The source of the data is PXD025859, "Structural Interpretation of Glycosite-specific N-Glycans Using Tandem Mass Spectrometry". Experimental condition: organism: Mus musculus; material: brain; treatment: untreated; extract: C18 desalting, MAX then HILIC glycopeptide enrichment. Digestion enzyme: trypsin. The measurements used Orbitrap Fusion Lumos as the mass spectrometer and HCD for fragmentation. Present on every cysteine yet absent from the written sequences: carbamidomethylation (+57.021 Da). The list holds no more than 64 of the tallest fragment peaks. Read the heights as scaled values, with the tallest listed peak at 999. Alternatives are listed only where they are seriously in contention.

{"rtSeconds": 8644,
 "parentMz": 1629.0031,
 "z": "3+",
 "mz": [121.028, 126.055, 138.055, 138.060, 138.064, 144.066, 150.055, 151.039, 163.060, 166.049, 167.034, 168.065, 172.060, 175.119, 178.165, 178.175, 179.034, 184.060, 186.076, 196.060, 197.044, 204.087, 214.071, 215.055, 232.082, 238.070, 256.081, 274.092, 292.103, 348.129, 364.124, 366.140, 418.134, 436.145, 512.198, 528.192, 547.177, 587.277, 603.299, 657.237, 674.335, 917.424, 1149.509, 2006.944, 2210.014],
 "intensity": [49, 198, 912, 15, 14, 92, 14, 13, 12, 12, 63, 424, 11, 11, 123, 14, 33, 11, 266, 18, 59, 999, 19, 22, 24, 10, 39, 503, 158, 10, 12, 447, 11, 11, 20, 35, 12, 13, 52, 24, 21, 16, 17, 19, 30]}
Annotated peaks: oxonium HexNAc at 204.087 | oxonium HexNAc fragment at 138.055 | oxonium NeuAc-H2O at 274.092 | oxonium HexHexNAc at 366.140 | oxonium HexNAc-2H2O at 168.065 | oxonium HexNAc-H2O at 186.076 | oxonium NeuAc at 292.103 | oxonium HexNAc fragment at 144.066 | y5 at 603.299 | oxonium Hex2HexNAc at 528.192 | Y1 at 2210.014 | oxonium HexHexNAcNeuAc at 657.237 | y6 at 674.335 | oxonium HexHexNAcFuc at 512.198 | Y0 at 2006.944 | y10 at 1149.509 | y8 at 917.424
Proposed peptide: AVISMLNETMNEAPEETK with an N-glycan of about 2878 Da, composition not settled, 90%
Measured neutral mass: 4883.987 Da